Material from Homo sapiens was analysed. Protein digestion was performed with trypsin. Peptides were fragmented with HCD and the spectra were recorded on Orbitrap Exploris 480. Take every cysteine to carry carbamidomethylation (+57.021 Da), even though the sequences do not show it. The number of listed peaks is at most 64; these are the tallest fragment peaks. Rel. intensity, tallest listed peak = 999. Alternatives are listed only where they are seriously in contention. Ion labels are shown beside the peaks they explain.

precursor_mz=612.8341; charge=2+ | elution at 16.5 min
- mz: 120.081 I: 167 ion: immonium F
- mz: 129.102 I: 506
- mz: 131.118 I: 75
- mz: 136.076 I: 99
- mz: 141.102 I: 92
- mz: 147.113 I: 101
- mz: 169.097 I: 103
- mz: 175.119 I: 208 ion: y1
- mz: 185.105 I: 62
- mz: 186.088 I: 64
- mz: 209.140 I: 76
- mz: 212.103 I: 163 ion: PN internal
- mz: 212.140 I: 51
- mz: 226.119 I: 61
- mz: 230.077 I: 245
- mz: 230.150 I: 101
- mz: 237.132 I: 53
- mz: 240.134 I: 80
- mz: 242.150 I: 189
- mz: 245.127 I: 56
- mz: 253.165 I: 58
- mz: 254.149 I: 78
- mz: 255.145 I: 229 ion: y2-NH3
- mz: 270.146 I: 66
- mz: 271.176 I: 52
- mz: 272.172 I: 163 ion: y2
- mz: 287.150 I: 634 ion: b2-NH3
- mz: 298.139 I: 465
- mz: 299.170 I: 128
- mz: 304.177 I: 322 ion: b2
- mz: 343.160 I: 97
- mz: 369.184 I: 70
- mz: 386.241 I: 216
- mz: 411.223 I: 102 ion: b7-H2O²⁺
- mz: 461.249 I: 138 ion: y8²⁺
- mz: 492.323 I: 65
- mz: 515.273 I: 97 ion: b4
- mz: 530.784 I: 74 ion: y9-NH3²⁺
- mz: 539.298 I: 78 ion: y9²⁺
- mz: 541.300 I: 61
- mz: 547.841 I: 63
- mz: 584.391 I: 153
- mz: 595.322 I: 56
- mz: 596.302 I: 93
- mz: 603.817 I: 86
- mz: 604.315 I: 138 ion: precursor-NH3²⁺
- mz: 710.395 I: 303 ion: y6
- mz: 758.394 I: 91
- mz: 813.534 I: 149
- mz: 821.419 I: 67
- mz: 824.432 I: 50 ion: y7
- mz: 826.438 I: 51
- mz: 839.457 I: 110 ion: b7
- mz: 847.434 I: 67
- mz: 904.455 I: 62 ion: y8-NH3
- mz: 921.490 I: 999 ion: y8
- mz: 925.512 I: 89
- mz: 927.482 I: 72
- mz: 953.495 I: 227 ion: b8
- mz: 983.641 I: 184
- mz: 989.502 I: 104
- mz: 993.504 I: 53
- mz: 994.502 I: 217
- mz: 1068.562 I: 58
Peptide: FRPNPLNNPR
Est. probability: 0.99
Monoisotopic mass: 1223.6523 Da | Mass error: +1.1 ppm | Bond coverage: 7 of 9 | Protein: SURP and G-patch domain-containing protein 1 (SUGP1, Q8IWZ8)